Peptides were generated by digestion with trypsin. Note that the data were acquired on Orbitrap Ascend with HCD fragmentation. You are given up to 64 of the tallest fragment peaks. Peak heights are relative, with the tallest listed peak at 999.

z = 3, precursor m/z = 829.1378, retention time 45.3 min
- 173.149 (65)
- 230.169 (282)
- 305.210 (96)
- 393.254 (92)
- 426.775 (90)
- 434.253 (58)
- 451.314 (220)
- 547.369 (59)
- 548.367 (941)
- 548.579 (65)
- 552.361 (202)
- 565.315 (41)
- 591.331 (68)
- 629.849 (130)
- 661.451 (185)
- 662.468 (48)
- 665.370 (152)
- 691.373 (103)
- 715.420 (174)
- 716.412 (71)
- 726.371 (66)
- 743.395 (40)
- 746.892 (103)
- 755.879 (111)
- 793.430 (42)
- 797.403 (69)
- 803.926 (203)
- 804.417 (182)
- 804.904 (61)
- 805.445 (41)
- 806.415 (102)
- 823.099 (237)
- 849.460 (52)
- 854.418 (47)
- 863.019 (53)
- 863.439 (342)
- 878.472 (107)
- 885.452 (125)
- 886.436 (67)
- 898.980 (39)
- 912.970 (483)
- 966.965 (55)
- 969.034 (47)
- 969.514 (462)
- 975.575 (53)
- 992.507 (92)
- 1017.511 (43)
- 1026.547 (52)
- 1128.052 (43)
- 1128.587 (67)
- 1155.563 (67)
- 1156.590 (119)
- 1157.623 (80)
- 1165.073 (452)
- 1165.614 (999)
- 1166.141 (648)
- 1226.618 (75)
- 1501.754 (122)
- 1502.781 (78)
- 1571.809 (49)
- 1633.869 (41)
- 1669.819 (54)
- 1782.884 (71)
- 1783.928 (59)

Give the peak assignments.
y1 451.31, y2 548.37, y3 661.45, b1 434.25, b5++ 591.33, b7++ 691.37, b9++ 806.42, b10++ 863.44, b11++ 912.97, b12++ 969.51, b8-H2O++ 746.89, b9-H2O++ 797.40, cleaved tag 305.21

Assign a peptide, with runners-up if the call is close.
(+304.21)-EGK(+304.21)EEAEETNVLPK(+304.21)
Reliability: 0.90
Could also be: none

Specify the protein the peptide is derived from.
Protein RRP5 homolog (PDCD11, Q14690, Homo sapiens), residues 1506 to 1519.